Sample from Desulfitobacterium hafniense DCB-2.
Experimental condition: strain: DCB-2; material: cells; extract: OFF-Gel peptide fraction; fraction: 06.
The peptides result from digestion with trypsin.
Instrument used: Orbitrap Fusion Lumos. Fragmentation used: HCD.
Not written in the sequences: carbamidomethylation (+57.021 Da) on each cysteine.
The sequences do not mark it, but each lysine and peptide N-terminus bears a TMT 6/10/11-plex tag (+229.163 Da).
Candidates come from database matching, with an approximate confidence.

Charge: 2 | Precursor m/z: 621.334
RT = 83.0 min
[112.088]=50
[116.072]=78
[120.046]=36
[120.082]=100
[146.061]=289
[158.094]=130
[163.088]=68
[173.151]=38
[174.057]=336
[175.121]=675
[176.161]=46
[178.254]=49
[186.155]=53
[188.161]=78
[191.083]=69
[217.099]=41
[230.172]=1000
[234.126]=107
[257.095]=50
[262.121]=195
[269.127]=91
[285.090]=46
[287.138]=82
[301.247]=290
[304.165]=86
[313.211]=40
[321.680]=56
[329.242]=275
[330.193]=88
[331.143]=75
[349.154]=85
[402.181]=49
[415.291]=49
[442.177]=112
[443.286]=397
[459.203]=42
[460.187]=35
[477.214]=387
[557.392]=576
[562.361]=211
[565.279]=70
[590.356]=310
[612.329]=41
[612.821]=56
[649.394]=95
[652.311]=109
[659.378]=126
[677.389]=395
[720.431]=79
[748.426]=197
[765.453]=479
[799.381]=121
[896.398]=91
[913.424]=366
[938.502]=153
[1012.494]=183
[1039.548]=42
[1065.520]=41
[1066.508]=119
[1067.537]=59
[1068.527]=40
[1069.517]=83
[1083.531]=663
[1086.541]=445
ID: VNFSAW(kyn)ER
Chance of being right: 0.90
Alternatives: none
PTMs: oxidation to kynurenine on W6; Chemical formula: C53[13C]4H85N14[15N]O16; Theoretical neutral mass: 1240.6403 Da; Bonds covered: 7 of 7; Protein match: Formate--tetrahydrofolate ligase 1 (fhs1, Q251P8); Observed mass: 1240.653 Da
Annotation: 175.12: y1 | 304.17: y2 | 565.28: y4 | 652.31: y5 | 799.38: y6 | 913.42: y7 | 329.24: b1 | 443.29: b2 | 590.36: b3 | 677.39: b4 | 748.43: b5 | 938.50: b6 | 1067.54: b7 | 158.09: y1-NH3 | 287.14: y2-NH3 | 477.21: y3-NH3 | 896.40: y7-NH3 | 659.38: b4-H2O | 301.25: a1 | 415.29: a2 | 562.36: a3 | 649.39: a4 | 720.43: a5 | 1039.55: a7 | 612.33: parent-H2O^2+ | 612.82: parent-NH3^2+ | 234.13: int. NF-CO | 262.12: int. NF | 331.14: int. NFS-H2O | 349.15: int. NFS | 112.09: imm. R-NH3 | 120.08: imm. F | 230.17: whole tag